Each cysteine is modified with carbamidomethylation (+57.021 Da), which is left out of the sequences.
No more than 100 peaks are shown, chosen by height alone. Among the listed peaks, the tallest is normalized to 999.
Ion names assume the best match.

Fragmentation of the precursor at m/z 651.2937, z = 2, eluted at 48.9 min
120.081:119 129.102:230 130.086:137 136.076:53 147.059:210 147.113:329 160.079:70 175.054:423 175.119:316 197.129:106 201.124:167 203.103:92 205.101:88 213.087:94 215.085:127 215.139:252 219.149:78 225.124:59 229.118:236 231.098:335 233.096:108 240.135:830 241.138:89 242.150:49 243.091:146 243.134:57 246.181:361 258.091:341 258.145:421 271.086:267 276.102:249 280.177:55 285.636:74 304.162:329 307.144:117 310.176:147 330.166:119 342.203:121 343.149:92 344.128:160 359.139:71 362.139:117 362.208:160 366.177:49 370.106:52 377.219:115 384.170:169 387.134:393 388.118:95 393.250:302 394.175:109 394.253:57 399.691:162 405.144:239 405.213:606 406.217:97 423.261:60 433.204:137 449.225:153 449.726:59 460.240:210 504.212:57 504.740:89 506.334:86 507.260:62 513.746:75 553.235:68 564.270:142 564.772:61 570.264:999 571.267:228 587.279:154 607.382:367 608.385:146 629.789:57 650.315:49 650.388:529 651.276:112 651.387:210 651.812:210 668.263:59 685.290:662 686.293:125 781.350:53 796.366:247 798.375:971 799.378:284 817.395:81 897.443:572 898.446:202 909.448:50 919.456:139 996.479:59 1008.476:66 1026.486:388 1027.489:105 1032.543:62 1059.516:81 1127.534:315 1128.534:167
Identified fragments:
y1 +R	175.119
y2 +E	304.162
y3 +E	433.204
y4 +H	570.264
y5 +D	685.290
y5(2+)	343.149
y6 +L	798.375
y6(2+)	399.691
y7 +V	897.443
y7(2+)	449.225
y8 +E	1026.486
y8(2+)	513.746
y9 +T	1127.534
y9(2+)	564.270
b1 +[+43.0058]-M	175.054
b2 +T	276.102
b3 +E	405.144
b4 +V	504.212
y4-NH3	553.235
y5-NH3	668.263
y6-NH3	781.350
y8-H2O	1008.476
y8-H2O(2+)	504.740
b2-H2O	258.091
b3-H2O	387.134
a1	147.059
int. EV-CO	201.124
int. TE-CO	203.103
int. TE-H2O	213.087
int. EV	229.118
int. TE	231.098
int. TEV	330.166
int. EVL	342.203
int. LDH	366.177
y7(2+) M+1	449.726
y9(2+) M+1	564.772
y4 M+1	571.267
y5 M+1	686.293
y6 M+1	799.378
y7 M+1	898.446
y8 M+1	1027.489
y9 M+1	1128.534
Sequence: [+43.0058]-MTEVLDHEER - very high
PTMs: carbamylation on the N-terminus; Calculated mass: 1300.5718 Da; Share of listed intensity explained: 51%; Bond coverage: 9 of 9; Protein's organism: Homo sapiens; Neutral mass: 1300.573 Da; Residues the ladder does not order: none

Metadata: This one is from Homo sapiens. The sample: clinical group: histologically normal; time: adult; material: CD4+ T cells; extract: basic reversed-phase peptide fractionation; method: basic reversed-phase fractionation, LTQ Orbitrap Elite; fraction: 11. Peptides were generated by digestion with trypsin. Acquired with HCD fragmentation.